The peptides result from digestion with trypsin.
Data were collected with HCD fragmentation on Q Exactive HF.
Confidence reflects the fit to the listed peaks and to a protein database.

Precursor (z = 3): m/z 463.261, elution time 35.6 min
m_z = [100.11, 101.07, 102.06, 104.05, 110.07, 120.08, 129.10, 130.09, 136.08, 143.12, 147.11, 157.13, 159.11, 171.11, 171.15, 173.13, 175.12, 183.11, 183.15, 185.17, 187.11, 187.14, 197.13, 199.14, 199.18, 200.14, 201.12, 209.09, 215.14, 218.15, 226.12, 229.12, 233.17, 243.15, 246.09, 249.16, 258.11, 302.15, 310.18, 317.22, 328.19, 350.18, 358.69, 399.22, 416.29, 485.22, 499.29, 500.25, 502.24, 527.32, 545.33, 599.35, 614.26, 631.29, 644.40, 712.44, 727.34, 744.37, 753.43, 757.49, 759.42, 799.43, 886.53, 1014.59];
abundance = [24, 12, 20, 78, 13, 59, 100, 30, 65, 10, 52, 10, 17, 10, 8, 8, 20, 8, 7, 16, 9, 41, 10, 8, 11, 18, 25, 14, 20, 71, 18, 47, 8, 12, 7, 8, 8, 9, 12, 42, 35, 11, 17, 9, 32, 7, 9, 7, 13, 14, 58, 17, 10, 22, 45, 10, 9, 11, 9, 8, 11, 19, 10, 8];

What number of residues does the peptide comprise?
Length: 12 residues.

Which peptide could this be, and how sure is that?
MNKQELVN(+0.98)IVAK, probability 98%

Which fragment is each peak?
* 101.07 = imm. Q
* 102.06 = imm. E
* 104.05 = imm. M
* 129.10 = y1-H2O
* 130.09 = y1-NH3
* 147.11 = y1
* 159.11 = y3++
* 200.14 = y2-H2O
* 201.12 = y2-NH3
* 218.15 = y2
* 246.09 = b2
* 317.22 = y3
* 328.19 = int(LVN(+0.98))
* 399.22 = int(N(+0.98)IVA)
* 485.22 = b4-NH3
* 499.29 = int(KQEL)
* 500.25 = int(NKQE)
* 502.24 = b4
* 545.33 = y5
* 614.26 = b5-NH3
* 631.29 = b5
* 644.40 = y6
* 727.34 = b6-NH3
* 744.37 = b6
* 757.49 = y7
* 886.53 = y8
* 1014.59 = y9

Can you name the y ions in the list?
y1, y2, y3, y5, y6, y7, y8 and y9.

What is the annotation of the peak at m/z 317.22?
You are looking at y3 at m/z 317.22, which corresponds to the last 3 residues (VAK), charge 1+.

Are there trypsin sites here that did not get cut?
Missed after K3; count 1.

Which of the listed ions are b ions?
b2, b4, b5 and b6.